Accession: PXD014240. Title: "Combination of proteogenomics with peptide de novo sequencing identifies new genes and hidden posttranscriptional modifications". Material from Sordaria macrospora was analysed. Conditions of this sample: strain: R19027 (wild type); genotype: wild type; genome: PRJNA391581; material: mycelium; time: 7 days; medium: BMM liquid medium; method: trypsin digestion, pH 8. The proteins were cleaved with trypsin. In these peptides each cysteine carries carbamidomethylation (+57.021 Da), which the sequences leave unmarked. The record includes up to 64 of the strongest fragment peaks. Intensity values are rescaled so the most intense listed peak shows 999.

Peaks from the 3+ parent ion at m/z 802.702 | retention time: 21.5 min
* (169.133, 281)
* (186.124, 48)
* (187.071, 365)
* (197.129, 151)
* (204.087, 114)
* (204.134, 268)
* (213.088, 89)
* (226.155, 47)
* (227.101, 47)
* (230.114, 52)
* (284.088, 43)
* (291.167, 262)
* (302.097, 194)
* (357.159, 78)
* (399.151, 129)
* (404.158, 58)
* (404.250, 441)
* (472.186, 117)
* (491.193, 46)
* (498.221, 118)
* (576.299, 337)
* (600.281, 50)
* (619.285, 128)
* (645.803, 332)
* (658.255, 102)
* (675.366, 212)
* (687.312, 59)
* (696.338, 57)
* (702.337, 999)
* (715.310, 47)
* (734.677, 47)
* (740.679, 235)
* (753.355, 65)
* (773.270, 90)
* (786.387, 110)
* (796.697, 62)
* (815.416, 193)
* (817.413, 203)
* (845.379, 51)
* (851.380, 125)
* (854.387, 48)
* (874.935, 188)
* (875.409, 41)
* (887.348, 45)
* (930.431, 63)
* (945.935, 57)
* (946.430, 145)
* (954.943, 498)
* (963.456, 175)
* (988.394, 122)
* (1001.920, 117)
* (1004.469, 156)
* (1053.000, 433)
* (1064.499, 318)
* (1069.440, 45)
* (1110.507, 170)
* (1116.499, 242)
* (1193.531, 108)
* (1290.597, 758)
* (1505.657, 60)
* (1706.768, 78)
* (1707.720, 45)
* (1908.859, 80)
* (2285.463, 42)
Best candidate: GEDPVCDKSKPETCQVGDLSGK [99%]
Modified residues: only the fixed ones
Calculated monoisotopic mass: 2405.0839 Da
Matched intensity: 88%
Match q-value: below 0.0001
From protein: superoxide dismutase (SMACR_00396, A0A8S8ZVL3)
Protein positions: 107-128
Species: Sordaria macrospora
Measured neutral mass: 2405.084 Da
Order not shown by the fragments: G1-E2, C14-Q15, G17-D18, G21-K22
Ion assignments:
- 702.337: y19+++
- 1290.597: y12
- 954.943: y17++
- 404.250: y4
- 1053.000: y19++
- 187.071: b2
- 576.299: y6
- 645.803: y12++
- 1064.499: y10
- 169.133: int PV-CO
- 204.134: y2
- 291.167: y3
- 1116.499: b10
- 740.679: y20+++
- 675.366: y7
- 817.413: y15++
- 302.097: b3
- 874.935: y16++
- 963.456: y9
- 1110.507: y20++
- 1004.469: y18++
- 197.129: int PV
- 946.430: y9-NH3
- 399.151: b4
- 988.394: b9
- 498.221: b5
- 1001.920: b18++
- 472.186: int DPVC
- 786.387: y8-NH3
- 1193.531: y11
- 658.255: b6
- 773.270: b7
- 213.088: int DP
- 1908.859: y17
- 357.159: int PVC
- 753.355: y14++
- 796.697: precursor-H2O+++
- 687.312: int PVCDKS
- 404.158: int CDK
- 945.935: y17-H2O++
- 600.281: int PVCDK
- 186.124: y2-H2O
- 715.310: int PETCQV
- 227.101: int PE
- 226.155: int KP
- 491.193: int CDKS
- 284.088: b3-H2O